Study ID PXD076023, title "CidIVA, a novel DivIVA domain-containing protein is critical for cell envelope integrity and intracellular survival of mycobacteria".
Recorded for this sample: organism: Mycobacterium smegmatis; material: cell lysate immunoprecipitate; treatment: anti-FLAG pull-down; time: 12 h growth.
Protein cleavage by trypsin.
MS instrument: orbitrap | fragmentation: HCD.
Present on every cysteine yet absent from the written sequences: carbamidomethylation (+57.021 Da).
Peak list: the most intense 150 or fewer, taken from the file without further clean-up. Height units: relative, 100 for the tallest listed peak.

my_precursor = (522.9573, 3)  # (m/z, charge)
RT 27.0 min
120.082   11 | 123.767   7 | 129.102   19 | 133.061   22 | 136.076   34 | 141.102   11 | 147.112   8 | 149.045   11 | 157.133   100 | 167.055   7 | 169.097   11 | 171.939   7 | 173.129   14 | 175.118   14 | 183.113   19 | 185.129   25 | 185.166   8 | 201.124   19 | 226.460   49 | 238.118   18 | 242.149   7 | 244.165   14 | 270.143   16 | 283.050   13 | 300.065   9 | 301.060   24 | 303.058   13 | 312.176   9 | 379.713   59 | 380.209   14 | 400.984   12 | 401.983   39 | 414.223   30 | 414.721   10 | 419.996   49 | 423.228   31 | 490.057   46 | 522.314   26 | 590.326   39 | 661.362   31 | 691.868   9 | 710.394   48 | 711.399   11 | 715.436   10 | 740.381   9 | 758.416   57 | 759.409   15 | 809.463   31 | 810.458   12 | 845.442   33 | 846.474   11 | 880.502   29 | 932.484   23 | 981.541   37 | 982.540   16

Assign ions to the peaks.
175.118 is y1 +R; 312.176 is y2 +H; 710.394 is y6; 809.463 is y7 +V; 880.502 is y8 +A; 981.541 is y9 +T; 691.868 is y14^2+; 185.129 is b2 +AI; 242.149 is b3 +G; 758.416 is b9; 740.381 is b9-H2O; 157.133 is a2; 711.399 is y6 isotope; 982.540 is y9 isotope

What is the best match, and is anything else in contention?
AIGSGTVTAVSTPIHR - almost certain, 99%
Probable second peptide in the scan: LSSPATLNSR/2 at m/z 523.29, with 201.124 is b2; 590.326 is y5; 661.362 is y6; 845.442 is y8; 932.484 is y9